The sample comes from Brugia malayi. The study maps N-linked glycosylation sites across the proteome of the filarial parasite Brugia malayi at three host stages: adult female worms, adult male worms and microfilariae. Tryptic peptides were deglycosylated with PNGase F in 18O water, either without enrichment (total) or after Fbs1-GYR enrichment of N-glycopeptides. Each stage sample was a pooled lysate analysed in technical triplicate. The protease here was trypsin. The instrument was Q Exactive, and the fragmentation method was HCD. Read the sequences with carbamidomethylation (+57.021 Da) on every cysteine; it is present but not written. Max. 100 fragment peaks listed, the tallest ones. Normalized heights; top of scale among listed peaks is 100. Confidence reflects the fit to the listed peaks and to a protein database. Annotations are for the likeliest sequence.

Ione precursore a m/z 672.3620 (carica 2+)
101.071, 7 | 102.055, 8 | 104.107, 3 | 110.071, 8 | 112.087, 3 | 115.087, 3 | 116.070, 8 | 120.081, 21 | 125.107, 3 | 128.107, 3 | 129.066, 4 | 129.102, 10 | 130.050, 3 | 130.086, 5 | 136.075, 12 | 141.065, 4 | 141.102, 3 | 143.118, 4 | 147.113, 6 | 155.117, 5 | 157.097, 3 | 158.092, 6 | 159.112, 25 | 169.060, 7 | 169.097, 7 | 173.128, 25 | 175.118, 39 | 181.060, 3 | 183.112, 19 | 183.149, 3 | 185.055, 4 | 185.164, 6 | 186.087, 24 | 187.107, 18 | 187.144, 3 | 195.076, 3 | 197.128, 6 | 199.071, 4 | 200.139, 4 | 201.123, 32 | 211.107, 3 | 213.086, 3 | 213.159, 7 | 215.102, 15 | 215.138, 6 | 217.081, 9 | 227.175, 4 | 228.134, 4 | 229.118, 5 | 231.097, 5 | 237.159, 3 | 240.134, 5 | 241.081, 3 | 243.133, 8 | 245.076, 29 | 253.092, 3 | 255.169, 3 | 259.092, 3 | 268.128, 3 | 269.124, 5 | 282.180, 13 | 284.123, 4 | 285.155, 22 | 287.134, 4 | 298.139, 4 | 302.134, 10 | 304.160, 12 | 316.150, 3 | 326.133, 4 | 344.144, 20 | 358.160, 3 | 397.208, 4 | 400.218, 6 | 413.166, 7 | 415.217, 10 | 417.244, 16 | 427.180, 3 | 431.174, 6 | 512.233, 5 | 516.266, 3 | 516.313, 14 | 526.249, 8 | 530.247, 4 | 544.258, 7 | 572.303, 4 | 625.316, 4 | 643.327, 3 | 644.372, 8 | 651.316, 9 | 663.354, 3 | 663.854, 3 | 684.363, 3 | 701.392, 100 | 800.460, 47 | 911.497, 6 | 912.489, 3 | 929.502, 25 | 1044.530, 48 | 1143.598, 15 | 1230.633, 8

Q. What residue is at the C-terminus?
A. R, that is, arginine.

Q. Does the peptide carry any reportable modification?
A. None.

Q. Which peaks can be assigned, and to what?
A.
ion	m/z
y6	701.392
y9	1044.530
y7	800.460
y1	175.118
b2	201.123
internal-DE	245.076
internal-SV-CO	159.112
y8	929.502
a2	173.128
internal-GQ	186.087
internal-VGQ	285.155
internal-VDE	344.144
b2-H2O	183.112
internal-SV	187.107
y3	417.244
internal-VD	215.102
y10	1143.598
y4	516.313
b3-H2O	282.180
y2	304.160
internal-VG-CO	129.102
b4	415.217
internal-SVD	302.134
internal-DE-CO	217.081
y5	644.372
imm. E	102.055
y11	1230.633
b5-H2O	526.249
internal-LE	243.133
internal-SV-H2O	169.097
internal-VL	213.159
imm. Q	101.071
b5	544.258
internal-LE-CO	215.138
internal-VL-CO	185.164
y1-NH3	158.092
y3-NH3	400.218
y8-H2O	911.497
internal-SVDE	431.174
internal-EV	229.118
y10++	572.303
b6-H2O	625.316
y2-NH3	287.134
internal-QV-CO	200.139
internal-VDE-H2O	326.133
internal-SVD-H2O	284.123
internal-QV	228.134
b4-H2O	397.208
y6-NH3	684.363
prec-H2O++ isotope	663.854
imm. R-NH3	112.087
internal-VG	157.097
b6	643.327
a5	516.266
prec-H2O++	663.354
internal-EV-H2O	211.107

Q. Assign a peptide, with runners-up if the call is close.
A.
#1 LSVDEVGQVLER [0.99]

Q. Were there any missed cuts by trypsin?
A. Missed sites: 0.